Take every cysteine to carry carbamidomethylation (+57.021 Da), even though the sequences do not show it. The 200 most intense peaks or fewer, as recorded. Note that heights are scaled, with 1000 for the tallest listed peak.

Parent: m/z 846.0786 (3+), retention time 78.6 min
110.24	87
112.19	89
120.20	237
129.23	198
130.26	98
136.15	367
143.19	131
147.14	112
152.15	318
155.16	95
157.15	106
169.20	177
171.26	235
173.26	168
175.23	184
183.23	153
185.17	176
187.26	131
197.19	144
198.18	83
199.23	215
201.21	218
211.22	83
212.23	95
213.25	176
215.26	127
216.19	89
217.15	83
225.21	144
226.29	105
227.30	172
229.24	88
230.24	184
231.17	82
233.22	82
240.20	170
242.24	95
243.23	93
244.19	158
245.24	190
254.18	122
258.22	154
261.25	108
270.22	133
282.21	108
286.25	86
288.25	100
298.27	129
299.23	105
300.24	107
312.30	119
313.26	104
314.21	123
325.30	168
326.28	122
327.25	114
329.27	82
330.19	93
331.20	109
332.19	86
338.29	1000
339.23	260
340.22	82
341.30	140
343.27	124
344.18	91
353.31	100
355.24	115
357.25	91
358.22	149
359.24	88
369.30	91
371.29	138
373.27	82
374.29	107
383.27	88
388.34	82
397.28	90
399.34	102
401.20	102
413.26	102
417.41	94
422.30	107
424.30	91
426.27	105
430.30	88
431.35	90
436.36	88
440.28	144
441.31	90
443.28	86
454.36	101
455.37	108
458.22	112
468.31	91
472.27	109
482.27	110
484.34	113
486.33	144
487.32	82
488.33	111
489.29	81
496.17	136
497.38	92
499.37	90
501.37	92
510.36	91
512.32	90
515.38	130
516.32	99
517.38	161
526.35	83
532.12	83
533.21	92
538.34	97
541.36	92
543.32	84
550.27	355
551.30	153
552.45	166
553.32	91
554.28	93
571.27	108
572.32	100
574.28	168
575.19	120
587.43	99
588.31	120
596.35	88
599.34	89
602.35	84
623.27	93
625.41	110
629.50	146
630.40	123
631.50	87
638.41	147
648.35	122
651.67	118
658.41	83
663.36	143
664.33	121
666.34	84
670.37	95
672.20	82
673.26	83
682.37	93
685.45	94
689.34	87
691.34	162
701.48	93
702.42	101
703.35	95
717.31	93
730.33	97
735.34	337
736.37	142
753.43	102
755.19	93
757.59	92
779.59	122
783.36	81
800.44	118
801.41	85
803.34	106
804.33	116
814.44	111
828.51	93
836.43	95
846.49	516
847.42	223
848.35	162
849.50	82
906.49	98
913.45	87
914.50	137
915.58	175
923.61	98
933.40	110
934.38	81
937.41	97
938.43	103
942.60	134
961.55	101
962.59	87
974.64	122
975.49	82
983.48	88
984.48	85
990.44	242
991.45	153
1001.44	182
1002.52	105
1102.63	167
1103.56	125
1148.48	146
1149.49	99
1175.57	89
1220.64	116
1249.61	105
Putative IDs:
* DW(+3.99)RNDIEGLATLFSNHIPDYR (75%)
* something unlisted (25%)
Observed mass: 2535.214 Da
Labelled peaks: imm F (120.20); imm Y (136.15); y(1) (175.23); y(2) (338.29); y(4) (550.27); y(4) isotope (551.30); y(5) (663.36); b(5) (691.34); y(6) (800.44); b(6) (804.33); y(7) (914.50); y(16)++ (923.61); b(7) (933.40); b(7) isotope (934.38); b(8) (990.44); b(8) isotope (991.45); y(8) (1001.44); y(8) isotope (1002.52); y(9) (1148.48); y(9) isotope (1149.49)

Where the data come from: The sample derives from Escherichia coli. Sample conditions: material: cell pellet; medium: Mueller-Hinton II broth; time: overnight culture. Digestion was done with trypsin. The instrument was Orbitrap Fusion Lumos, and the fragmentation method was HCD. Low-resolution MS/MS; allow 0.5 m/z on fragment masses.